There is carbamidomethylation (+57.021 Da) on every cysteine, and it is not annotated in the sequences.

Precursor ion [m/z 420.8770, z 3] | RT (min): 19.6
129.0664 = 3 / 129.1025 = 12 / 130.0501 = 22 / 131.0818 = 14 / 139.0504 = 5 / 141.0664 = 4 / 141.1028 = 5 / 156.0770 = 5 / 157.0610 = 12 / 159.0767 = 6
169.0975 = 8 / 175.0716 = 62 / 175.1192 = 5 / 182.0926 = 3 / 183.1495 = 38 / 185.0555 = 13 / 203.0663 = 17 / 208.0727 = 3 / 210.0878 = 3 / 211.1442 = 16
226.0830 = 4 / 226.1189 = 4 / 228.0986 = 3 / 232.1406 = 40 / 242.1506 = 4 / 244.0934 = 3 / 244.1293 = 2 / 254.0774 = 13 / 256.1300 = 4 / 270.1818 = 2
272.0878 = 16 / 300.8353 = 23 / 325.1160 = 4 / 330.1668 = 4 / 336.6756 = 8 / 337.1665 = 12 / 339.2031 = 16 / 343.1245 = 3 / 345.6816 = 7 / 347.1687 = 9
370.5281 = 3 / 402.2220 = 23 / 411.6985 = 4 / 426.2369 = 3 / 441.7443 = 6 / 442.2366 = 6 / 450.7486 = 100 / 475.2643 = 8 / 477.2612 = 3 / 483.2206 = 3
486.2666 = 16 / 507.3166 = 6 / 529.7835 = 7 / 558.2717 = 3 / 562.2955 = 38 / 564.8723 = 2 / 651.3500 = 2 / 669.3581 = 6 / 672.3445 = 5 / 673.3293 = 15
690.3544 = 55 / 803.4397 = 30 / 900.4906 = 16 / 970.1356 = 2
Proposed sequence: DSSAPLQSKDGR, very strong
Mods: none; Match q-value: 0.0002; From protein: Protein PRRC2C-like (LOC113493000, A0A7E5VE28); Protein positions: 360-371
Matched peaks: 131.08 [int(SA-28)]; 141.07 [int(SA-18)]; 141.10 [int(AP-28)]; 159.08 [int(SA)]; 169.10 [int(AP)]; 175.07 [a2]; 175.12 [y1]; 183.15 [int(PL-28)]; 185.06 [b2-18]; 203.07 [b2]; 211.14 [int(PL)]; 232.14 [y2]; 242.15 [int(LQ)]; 244.13 [int(KD)]; 256.13 [int(SAP)]; 272.09 [b3-18]; 336.68 [y6-18^2+]; 337.17 [y6-17^2+]; 339.20 [int(PLQ)]; 343.12 [b4-18]; 345.68 [y6^2+]; 347.17 [y3]; 402.22 [y7^2+]; 426.24 [int(PLQS)]; 441.74 [y8-18^2+]; 442.24 [y8-17^2+]; 450.75 [y8^2+]; 475.26 [y4]; 477.26 [y9-18^2+]; 486.27 [y9^2+]; 529.78 [y10^2+]; 562.30 [y5]; 669.36 [int(PLQSKD)]; 672.34 [y6-18]; 673.33 [y6-17]; 690.35 [y6]; 803.44 [y7]; 900.49 [y8]

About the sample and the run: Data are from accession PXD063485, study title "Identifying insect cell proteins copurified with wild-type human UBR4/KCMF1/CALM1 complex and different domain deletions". The sample was obtained from Trichoplusia ni. The sample: strain: High Five cells; material: purified recombinant human UBR4/KCMF1/CALM1 complex with copurified insect proteins; extract: HisTrap affinity and size-exclusion purification. The digesting enzyme was Asp-N. Mass spectrometer Orbitrap Exploris 480, fragmentation HCD.